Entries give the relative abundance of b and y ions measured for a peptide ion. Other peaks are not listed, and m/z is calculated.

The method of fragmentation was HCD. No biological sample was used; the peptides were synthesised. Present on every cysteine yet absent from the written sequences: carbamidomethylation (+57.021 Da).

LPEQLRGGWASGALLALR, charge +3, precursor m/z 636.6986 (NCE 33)
175.119 22 y1
211.144 13 b2
288.203 4 y2
293.208 3 y5^2
340.187 2 b3
359.240 22 y3
468.245 2 b4
472.324 36 y4
519.280 4 b9^2
554.799 2 b10^2
585.408 32 y5
626.825 2 b12^2
656.445 14 y6
662.344 8 b13^2
664.383 7 y13^2
713.467 39 y7
718.886 2 b14^2
720.925 17 y14^2
784.955 56 y15^2
800.499 52 y8
849.476 100 y16^2
851.473 2 b8
871.536 17 y9
898.002 95 y17^2
1037.553 8 b9
1171.658 2 y12
1323.680 2 b13

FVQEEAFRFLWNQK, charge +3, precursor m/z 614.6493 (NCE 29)
147.113 6 y1
247.144 20 b2
275.171 4 y2
375.203 4 b3
389.214 7 y3
496.277 1 y7^2
504.245 2 b4
504.251 2 b8^2
569.811 6 y8^2
575.294 8 y4
605.330 9 y9^2
669.851 15 y10^2
688.378 2 y5
734.373 36 y11^2
798.402 100 y12^2
835.446 2 y6
847.936 21 y13^2
991.547 1 y7
1138.616 1 y8
1338.695 2 y10

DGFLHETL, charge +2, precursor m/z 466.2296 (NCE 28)
132.102 100 y1
173.056 25 b2
233.150 13 y2
320.124 7 b3
350.158 6 b6^2
362.192 2 y3
380.205 23 y6^2
400.682 6 b7^2
499.251 27 y4
570.267 15 b5
612.335 27 y5
699.310 48 b6
759.404 18 y6
800.357 40 b7
816.425 18 y7

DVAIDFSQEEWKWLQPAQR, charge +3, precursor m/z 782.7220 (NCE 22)
175.119 1 y1
215.103 35 b2
236.137 1 y4^2
286.140 48 b3
374.215 1 y3
399.224 12 b4
449.748 1 y7^2
471.267 20 y4
513.796 3 y8^2
514.251 3 b5
599.326 13 y5
606.835 3 y9^2
661.319 3 b6
671.357 2 y10^2
712.410 6 y6
724.838 1 b12^2
735.878 4 y11^2
748.351 1 b7
799.907 5 y12^2
817.878 3 b13^2
843.423 19 y13^2
874.420 2 b14^2
876.410 1 b8
898.489 6 y7
916.958 23 y14^2
938.449 1 b15^2
974.471 100 y15^2
1005.452 1 b9
1022.494 1 b17^2
1026.584 1 y8
1031.013 41 y16^2
1066.532 61 y17^2
1134.495 1 b10
1212.664 1 y9
1320.574 2 b11
1448.669 2 b12
1747.833 1 b14

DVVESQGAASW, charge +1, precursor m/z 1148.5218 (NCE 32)
205.097 19 y1
215.103 74 b2
292.129 30 y2
314.171 100 b3
443.214 63 b4
530.246 27 b5
715.326 59 b7
786.363 29 b8

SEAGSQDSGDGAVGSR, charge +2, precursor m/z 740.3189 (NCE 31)
175.119 10 y1
217.082 79 b2
262.151 8 y2
288.119 25 b3
319.172 75 y3
345.140 17 b4
418.241 30 y4
432.173 12 b5
489.278 8 y5
524.736 9 y11^2
546.299 45 y6
560.231 7 b6
568.252 5 y12^2
596.763 8 y13^2
632.282 45 y14^2
661.326 14 y7
675.258 6 b7
696.803 3 y15^2
718.348 51 y8
762.290 4 b8
805.380 81 y9
920.407 100 y10
1048.465 45 y11
1062.397 4 b12
1135.497 31 y12
1161.465 3 b13
1192.519 47 y13
1263.556 26 y14

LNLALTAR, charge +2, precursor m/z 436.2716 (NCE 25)
175.119 3 y1
228.134 97 b2
230.648 1 y4^2
246.156 4 y2
266.166 1 y5^2
322.708 3 y6^2
341.218 21 b3
347.204 28 y3
379.730 2 y7^2
412.255 7 b4
460.288 88 y4
525.340 1 b5
531.325 100 y5
626.387 1 b6
644.409 99 y6
758.452 31 y7

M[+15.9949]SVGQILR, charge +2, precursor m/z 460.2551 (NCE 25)
175.119 10 y1
235.075 33 b2
265.176 1 y4^2
288.203 11 y2
293.687 1 y5^2
334.143 25 b3
343.221 2 y6^2
391.165 1 b4
401.287 15 y3
519.223 2 b5
529.346 12 y4
586.367 100 y5
632.307 1 b6
685.436 46 y6
745.391 1 b7
772.468 22 y7